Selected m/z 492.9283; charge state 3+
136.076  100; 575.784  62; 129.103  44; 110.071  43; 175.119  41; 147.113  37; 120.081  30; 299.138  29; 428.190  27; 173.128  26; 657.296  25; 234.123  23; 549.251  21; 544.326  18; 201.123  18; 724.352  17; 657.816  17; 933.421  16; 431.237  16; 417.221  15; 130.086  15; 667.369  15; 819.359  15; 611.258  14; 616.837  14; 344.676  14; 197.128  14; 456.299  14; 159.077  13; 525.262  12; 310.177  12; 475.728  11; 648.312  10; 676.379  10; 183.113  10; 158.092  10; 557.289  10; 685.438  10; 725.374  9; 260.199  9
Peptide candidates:
1. (+42.01)-TTTIRHFSSGSIK - probable
Modified residues: acetylation on the N-terminus
Calculated monoisotopic mass: 1475.7732 Da
Observed mass: 1475.763 Da
Assignments:
129.103 → y1-H2O
110.071 → H immonium
147.113 → y1
120.081 → F immonium
130.086 → y1-NH3
667.369 → y12++
616.837 → y11++
725.374 → y7
260.199 → y2

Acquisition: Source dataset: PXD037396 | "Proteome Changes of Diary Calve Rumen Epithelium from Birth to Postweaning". The sample material stems from Bos taurus. The sample: strain: Holstein; material: rumen epithelium. The digest was prepared with trypsin. Note that the data were acquired on Q Exactive HF with HCD fragmentation.